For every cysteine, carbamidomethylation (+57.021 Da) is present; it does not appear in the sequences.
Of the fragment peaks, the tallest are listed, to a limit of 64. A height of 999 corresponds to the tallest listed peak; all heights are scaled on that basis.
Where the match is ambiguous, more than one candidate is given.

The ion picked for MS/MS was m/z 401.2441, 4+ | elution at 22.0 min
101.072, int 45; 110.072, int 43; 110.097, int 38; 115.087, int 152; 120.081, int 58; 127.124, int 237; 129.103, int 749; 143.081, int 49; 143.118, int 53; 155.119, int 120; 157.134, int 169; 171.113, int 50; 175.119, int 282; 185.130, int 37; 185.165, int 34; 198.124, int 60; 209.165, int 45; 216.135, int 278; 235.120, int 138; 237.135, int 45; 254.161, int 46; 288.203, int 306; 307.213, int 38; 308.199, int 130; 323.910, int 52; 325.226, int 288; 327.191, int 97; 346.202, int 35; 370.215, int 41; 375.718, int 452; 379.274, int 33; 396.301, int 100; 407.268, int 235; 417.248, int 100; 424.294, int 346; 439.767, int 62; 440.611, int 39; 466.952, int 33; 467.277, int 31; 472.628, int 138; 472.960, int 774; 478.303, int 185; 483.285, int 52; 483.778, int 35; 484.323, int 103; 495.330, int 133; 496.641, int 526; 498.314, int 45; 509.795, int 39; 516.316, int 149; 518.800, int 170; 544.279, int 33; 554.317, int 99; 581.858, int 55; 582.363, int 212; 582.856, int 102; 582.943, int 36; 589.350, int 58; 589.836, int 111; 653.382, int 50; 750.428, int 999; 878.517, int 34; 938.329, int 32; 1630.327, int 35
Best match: (+26)-KVAVAAASKPHVEIR
Conf.: medium, 75%
Alternatives: none of these [very low, 25%]
Precursor neutral mass: 1600.947 Da
Assignments: 110.072 H immonium, 115.087 int AA-CO, 127.124 a1, 143.081 int AA, 143.118 int VA-CO, 155.119 b1, 171.113 int VA, 175.119 y1, 198.124 int SK-H2O, 216.135 int SK, 235.120 int PH, 237.135 int HV, 288.203 y2, 307.213 b3-H2O, 308.199 b3-NH3, 325.226 b3, 327.191 y5²⁺, 346.202 y9³⁺, 375.718 y6²⁺, 396.301 a4, 407.268 b4-NH3, 417.248 y3, 424.294 b4, 439.767 y7²⁺, 478.303 b5-NH3, 483.285 y8²⁺, 495.330 b5, 509.795 y9-H2O²⁺, 516.316 y4, 518.800 y9²⁺, 554.317 y10²⁺, 589.836 y11²⁺, 653.382 y5, 750.428 y6, 878.517 y7

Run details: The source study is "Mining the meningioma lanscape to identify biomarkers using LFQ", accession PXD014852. The sample was obtained from Homo sapiens. Label-free global proteomics of surgically resected meningioma tissue and non-tumor controls (dura and arachnoid mater) from individual patients, analysed by WHO grade and radiological parameters to find prognostic markers. This deposit contains a single run from a meningioma tissue sample. Experimental condition: material: brain tumor tissue; clinical group: meningioma. For digestion, trypsin was used. Instrument used: Q Exactive. Fragmentation used: HCD.